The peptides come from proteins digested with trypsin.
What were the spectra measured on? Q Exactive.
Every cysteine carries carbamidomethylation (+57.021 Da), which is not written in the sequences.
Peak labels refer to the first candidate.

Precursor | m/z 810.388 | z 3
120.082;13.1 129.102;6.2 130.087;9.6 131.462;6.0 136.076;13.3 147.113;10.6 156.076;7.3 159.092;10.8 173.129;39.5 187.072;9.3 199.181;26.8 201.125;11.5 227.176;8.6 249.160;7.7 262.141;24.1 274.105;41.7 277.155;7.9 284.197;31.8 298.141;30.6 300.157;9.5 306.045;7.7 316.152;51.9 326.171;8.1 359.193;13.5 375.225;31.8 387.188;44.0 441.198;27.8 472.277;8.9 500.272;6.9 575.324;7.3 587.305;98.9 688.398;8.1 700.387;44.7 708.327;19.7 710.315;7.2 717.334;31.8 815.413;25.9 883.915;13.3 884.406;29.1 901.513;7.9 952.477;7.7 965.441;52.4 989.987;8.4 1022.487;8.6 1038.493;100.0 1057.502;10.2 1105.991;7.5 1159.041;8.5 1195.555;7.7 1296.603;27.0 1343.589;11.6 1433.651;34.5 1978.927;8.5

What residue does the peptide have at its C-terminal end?
K, that is, lysine.

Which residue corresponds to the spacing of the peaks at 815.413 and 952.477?
Taking the difference yields 137.064, in agreement with histidine (H), residue mass 137.059.

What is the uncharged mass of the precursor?
A neutral mass of 2428.142 Da follows from (m/z − 1.00728) × 3.

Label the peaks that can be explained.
{"y1": 147.11, "y2": 262.14, "y3": 375.23, "y5": 587.31, "y6": 700.39, "y7": 815.41, "y8": 952.48, "y10": 1195.56, "y11": 1296.60, "y12": 1433.65, "y12^2+": 717.33, "y14^2+": 883.92, "y15^2+": 965.44, "y17^2+": 1057.50, "b2": 201.13, "b3": 316.15, "b4": 387.19, "b5": 500.27, "y1-H2O": 129.10, "y1-NH3": 130.09, "y12-H2O^2+": 708.33, "y18-H2O^2+": 1105.99, "b3-H2O": 298.14, "a2": 173.13, "a4": 359.19, "a5": 472.28, "int(DA)": 187.07, "int(LY-CO)": 249.16, "int(SDA)": 274.11, "int(LY)": 277.16, "int(DAL)": 300.16, "int(DLP)": 326.17, "int(DLPD)": 441.20, "imm. F": 120.08, "imm. Y": 136.08, "imm. W": 159.09}

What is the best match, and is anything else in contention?
LSDALYFWHTDQHDLPDLDK (0.99)

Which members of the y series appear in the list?
y1, y2, y3, y5, y6, y7, y8, y10, y11, y12, y14, y15 and y17.

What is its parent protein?
Glycine--tRNA ligase beta subunit (glyS, Q57EW1), residues 346 to 365.

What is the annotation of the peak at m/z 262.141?
mz=262.141; ion=y2; description=the last 2 residues (DK), charge 1+

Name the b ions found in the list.
b2, b3, b4 and b5.